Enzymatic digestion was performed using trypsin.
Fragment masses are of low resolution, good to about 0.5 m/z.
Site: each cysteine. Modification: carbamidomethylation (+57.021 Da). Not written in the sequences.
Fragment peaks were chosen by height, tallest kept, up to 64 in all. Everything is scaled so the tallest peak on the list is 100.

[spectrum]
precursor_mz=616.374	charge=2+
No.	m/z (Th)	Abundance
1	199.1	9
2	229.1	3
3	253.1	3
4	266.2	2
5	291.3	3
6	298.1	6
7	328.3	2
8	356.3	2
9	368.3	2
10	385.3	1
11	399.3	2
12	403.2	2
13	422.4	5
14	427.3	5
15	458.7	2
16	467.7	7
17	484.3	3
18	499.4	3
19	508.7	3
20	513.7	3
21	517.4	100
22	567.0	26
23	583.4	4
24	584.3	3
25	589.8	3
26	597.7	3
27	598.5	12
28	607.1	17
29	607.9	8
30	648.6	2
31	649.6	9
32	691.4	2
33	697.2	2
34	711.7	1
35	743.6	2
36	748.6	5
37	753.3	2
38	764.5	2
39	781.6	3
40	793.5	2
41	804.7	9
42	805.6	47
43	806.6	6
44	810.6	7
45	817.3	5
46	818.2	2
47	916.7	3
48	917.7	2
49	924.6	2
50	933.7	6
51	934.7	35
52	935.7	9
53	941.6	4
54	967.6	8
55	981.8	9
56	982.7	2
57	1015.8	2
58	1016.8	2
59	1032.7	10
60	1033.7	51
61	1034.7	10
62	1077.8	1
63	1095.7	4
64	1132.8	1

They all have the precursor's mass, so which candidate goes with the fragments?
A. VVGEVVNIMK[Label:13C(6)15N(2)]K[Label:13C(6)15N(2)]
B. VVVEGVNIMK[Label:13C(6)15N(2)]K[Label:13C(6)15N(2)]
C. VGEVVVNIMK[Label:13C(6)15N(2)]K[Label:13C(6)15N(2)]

VVVEGVNIMK[Label:13C(6)15N(2)]K[Label:13C(6)15N(2)] (B). Ion matches (b and y): 16 for A, 21 for B and 13 for C.

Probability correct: 0.99
Peak labels: y2 = 291.3, y3 = 422.4, y5 = 649.6, y6 = 748.6, y7 = 805.6, y8 = 934.7, y9 = 1033.7, y10(2+) = 567.0, b2 = 199.1, b4 = 427.3, b5 = 484.3, b6 = 583.4, b8 = 810.6, b9 = 941.6, b10 = 1077.8, y8-18 = 916.7, b8-17 = 793.5, b9-17 = 924.6, a4 = 399.3, y9(2+) or y4-18 = 517.4, prec-18(2+) = 607.1, y7+i = 806.6, y8+i = 935.7, y9+i = 1034.7